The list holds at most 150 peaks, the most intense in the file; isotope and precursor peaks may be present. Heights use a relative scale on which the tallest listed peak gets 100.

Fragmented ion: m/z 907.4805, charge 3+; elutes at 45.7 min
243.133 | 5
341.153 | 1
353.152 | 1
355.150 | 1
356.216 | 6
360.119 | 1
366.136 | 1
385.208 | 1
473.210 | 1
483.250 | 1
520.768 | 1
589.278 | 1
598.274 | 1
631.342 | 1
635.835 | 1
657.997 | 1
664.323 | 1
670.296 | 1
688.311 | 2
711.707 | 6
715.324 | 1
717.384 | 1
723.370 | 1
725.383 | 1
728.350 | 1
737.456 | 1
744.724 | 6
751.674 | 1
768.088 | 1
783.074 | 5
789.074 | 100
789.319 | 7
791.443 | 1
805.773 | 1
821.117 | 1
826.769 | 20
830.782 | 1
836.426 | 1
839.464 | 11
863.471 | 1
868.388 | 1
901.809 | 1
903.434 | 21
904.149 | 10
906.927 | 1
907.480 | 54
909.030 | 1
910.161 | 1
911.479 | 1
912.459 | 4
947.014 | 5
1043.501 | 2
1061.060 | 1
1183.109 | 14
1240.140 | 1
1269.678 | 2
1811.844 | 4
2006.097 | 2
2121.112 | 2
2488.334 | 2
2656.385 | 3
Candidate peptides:
1. IEIPM(ox)DLSQPPTITKQSVKDHIVD: very likely, 90%
Modifications: oxidation on M5 | Precursor mass error: +3.5 ppm | Explained intensity: 72% | Backbone bonds with an ion: 11 of 23 | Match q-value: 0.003 | Protein match: Neurofascin (Cadr_000023444, A0A5N4CIX7) | Position in protein: 92-115 | Precursor neutral mass: 2719.420 Da
Fragment assignments: 243.133 [b2+]; 356.216 [b3+]; 360.119 [internal PM(ox)D]; 483.250 [y4+]; 520.768 [y9++]; 598.274 [y5+]; 715.324 [b6+]; 789.074 [y21+++]; 826.769 [y22+++]; 839.464 [y15++]; 901.809 [p-NH3+++]; 907.480 [p+++]; 947.014 [y17++]; 1043.501 [b9+]; 1061.060 [y19++]; 1183.109 [y21++]; 1269.678 [y11+]; 2006.097 [y18+]; 2121.112 [y19+]; 2488.334 [b22+]

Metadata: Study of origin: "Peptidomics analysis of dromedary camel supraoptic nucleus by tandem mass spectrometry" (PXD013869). Taxonomy: Camelus dromedarius. Seasonal peptidomics of the dromedary camel supraoptic nucleus, part of a study linking hypothalamo-neurohypophyseal system adaptation to summer dehydration. Tissue extracts from summer (n=3) and winter (n=4) animals were pooled by season, fractionated by HPLC, and peptide-containing fractions were characterized by LC-MS/MS for qualitative comparison. Experimental condition: run type: fraction series; material: supraoptic nucleus; setting: summer; extract: aqueous 2,5-dihydroxybenzoic acid extract, C18 HPLC fraction. A protease was not used on the sample before the peptides were measured. The mass spectrometer used for acquisition was impact HD.